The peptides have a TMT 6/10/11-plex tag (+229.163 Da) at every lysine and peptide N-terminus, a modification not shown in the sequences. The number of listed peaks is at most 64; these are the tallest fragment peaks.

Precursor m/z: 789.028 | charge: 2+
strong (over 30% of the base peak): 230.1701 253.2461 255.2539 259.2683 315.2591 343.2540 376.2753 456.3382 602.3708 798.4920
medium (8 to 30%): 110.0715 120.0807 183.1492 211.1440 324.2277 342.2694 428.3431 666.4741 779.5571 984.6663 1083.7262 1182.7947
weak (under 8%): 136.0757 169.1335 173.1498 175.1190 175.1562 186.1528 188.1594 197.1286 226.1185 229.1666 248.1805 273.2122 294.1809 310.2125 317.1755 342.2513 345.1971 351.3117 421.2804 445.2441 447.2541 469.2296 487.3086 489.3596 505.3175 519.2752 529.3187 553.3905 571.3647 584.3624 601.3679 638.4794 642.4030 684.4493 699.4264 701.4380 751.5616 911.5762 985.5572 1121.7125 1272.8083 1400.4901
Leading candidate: IIPLLPVPEK
How sure: 99%
Mods: only the fixed ones | Chemical formula: C71[13C]8H135N13[15N]2O17 | Monoisotopic mass: 1576.0369 Da | Explained intensity: 64% | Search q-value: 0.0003 | Protein's organism: Pisum sativum | Stretches of unproven order: none
Peak annotations:
internal-PV-28	169.1335
internal-IP-28	183.1492
internal-PV	197.1286
internal-IP	211.1440
cleaved tag	230.1701
internal-PVP	294.1809
internal-LPV	310.2125
a1	315.2591
internal-IPL	324.2277
b1	343.2540
y1	376.2753
internal-PLLP	421.2804
a2	428.3431
b2	456.3382
y2-18	487.3086
y2	505.3175
b3	553.3905
y3-18	584.3624
y3	602.3708
a4	638.4794
b4	666.4741
y4	701.4380
a5	751.5616
b5	779.5571
y5	798.4920
y6	911.5762
y8	1121.7125
Probably co-isolated: EIGLGATNIGSFINGQWK/3 at m/z 788.44, with b3 529.3187, b4 642.4030, b5 699.4264, b8 985.5572

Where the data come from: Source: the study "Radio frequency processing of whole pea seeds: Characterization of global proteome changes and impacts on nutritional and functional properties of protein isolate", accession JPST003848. This sample is of Lathyrus oleraceus subsp. oleraceus origin. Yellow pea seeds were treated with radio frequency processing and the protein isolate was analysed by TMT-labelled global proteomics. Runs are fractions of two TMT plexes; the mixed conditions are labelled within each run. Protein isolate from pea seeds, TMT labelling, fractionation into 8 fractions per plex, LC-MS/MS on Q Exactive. Conditions of this sample: material: seed protein isolate. Enzyme: trypsin. The experiment used Q Exactive as its mass spectrometer.